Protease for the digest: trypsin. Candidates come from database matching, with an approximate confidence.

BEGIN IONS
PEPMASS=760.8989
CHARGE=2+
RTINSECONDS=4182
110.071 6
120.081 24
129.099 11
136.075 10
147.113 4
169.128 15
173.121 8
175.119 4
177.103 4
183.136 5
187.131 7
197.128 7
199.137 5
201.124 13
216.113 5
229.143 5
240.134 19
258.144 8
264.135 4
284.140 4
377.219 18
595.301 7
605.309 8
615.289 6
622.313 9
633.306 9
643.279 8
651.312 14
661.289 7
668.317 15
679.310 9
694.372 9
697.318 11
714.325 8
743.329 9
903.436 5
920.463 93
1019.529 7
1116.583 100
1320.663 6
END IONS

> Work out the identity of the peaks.
175.119,y1 +R
595.301,y4 +SWF
694.372,y5 +V
920.463,y7 +PE
1019.529,y8 +V
1116.583,y9 +P
1320.663,y11 +GF
201.124,b2 +IS
258.144,b3 +G
903.436,y7-NH3
240.134,b3-H2O
197.128,internal-PV
120.081,imm. F

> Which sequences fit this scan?
ISGFPVPEVSWFR - 0.99